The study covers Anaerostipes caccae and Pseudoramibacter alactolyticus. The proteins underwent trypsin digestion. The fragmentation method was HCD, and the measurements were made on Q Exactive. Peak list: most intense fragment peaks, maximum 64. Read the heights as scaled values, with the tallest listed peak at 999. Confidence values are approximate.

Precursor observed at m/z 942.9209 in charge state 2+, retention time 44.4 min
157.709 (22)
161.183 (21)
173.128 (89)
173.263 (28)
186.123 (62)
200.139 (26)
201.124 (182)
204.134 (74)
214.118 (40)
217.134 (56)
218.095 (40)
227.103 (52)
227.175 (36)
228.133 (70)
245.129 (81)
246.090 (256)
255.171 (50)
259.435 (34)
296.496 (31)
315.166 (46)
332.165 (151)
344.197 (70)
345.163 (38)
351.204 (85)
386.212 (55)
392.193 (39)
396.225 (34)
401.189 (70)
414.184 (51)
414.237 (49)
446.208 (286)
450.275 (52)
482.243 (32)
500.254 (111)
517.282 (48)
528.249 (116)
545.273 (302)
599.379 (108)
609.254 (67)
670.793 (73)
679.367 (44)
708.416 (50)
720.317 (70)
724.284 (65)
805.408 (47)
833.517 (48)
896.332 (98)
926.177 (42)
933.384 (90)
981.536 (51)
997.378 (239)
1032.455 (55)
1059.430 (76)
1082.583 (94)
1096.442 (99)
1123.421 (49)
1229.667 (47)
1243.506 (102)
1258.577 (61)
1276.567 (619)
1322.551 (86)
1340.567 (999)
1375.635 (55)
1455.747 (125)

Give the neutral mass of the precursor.
1883.827 Da, calculated as (m/z − 1.00728) × 2.

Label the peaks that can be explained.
[(609.25, "y5"), (724.28, "y6 +D"), (896.33, "y8 +GD"), (997.38, "y9 +T"), (1096.44, "y10 +V"), (1243.51, "y11 +F"), (1340.57, "y12 +P"), (670.79, "y12^2+"), (720.32, "y13^2+ +V"), (201.12, "b2 +SL"), (332.17, "b3 +M"), (446.21, "b4 +N"), (545.27, "b5 +V"), (1276.57, "b12"), (200.14, "y2-18"), (315.17, "y3-18"), (933.38, "y9-64"), (1322.55, "y12-18"), (1375.64, "y13-64"), (528.25, "b5-17"), (1258.58, "b12-18"), (173.13, "a2"), (517.28, "a5"), (186.12, "internal NV-28"), (214.12, "internal NV"), (217.13, "internal PF-28"), (218.10, "internal MN-28"), (245.13, "internal PF"), (246.09, "internal MN"), (344.20, "internal VPF")]

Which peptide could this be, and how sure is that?
SLMNVPFVTGDDEM(ox)DAK
Estimated confidence: high

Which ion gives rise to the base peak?
What appears at m/z 1340.567 is y12, namely the last 12 residues (PFVTGDDEMDAK), charge 1+.

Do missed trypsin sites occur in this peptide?
Missed sites: 0.

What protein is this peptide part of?
Phosphoserine aminotransferase (serC, B0MCE5, Anaerostipes caccae), residues 296 to 312.

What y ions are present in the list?
y5, y6, y8, y9, y10, y11, y12 and y13.